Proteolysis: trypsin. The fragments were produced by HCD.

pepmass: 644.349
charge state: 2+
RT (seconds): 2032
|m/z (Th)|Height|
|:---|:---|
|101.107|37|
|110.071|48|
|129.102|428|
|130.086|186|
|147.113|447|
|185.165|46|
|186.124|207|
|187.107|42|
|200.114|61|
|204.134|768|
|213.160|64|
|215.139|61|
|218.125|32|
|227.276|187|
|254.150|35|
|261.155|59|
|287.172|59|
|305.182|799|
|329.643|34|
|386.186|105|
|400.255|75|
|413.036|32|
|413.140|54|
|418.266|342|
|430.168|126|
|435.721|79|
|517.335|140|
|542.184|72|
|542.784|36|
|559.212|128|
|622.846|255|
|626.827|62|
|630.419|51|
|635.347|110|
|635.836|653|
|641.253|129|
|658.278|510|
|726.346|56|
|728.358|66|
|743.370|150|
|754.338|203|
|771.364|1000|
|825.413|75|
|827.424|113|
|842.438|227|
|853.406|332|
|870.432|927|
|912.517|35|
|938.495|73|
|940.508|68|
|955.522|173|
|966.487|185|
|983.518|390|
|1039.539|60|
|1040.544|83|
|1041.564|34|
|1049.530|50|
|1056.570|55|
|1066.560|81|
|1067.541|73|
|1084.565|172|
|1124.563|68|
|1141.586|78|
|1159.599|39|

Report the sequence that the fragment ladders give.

The neutral mass is 1286.683 Da for the 2+ precursor at m/z 644.349.

The y ions, taken from the C-terminus, build up from water plus a proton (19.018):
y1 147.113: +128.095 = K
y2 204.134: +57.021 = G
y3 305.182: +101.048 = T
y4 418.266: +113.084 = L/I
y5 517.335: +99.069 = V
y6 630.419: +113.084 = L/I
The gap from the last y ion to the whole peptide (MH+) is 657.27, which corresponds to unidentified residues

b series, read from the N-terminus, starting from a proton (1.007):
b 200.114: +199.107 = a gap (could be A + Q, in either order)
b 430.168: +230.054 = a gap consistent with D + D
b 559.212: +129.044 = E
b 658.278: +99.066 = V
b 771.364: +113.086 = L/I
b 870.432: +99.068 = V
b 983.518: +113.086 = L/I
b 1084.565: +101.047 = T
b 1141.586: +57.021 = G
Last b ion to whole peptide (MH+, less water): 128.09 = K

Result: [gap 199.107][gap 230.054]EVLVLTGK, incomplete where a mass is shown. Each L may be isoleucine.

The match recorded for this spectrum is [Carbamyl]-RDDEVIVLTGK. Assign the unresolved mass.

The gap of 199.107 is [Carbamyl]-R, calculated 199.107.
The gap of 230.054 is DD, calculated 230.054.
Peptide mass: 1286.683 Da (calculated).

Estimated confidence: 85%
Assignments:
* 101.11 = immonium K
* 129.10 = y1-H2O
* 130.09 = y1-NH3
* 147.11 = y1
* 185.17 = internal VI-CO
* 186.12 = y2-H2O
* 187.11 = y2-NH3
* 200.11 = b1
* 204.13 = y2
* 213.16 = internal VI
* 215.14 = internal LT
* 287.17 = y3-H2O
* 305.18 = y3
* 329.64 = b5++
* 386.19 = b6++
* 400.26 = y4-H2O
* 413.14 = b3-NH3
* 418.27 = y4
* 430.17 = b3
* 435.72 = b7++
* 517.34 = y5
* 542.18 = b4-NH3
* 542.78 = b9++
* 559.21 = b4
* 630.42 = y6
* 635.35 = precursor-H2O++
* 635.84 = precursor-NH3++
* 641.25 = b5-NH3
* 658.28 = b5
* 743.37 = a6
* 754.34 = b6-NH3
* 771.36 = b6
* 842.44 = a7
* 853.41 = b7-NH3
* 870.43 = b7
* 955.52 = a8
* 966.49 = b8-NH3
* 983.52 = b8
* 1056.57 = a9
* 1066.56 = b9-H2O
* 1067.54 = b9-NH3
* 1084.57 = b9
* 1124.56 = b10-NH3
* 1141.59 = b10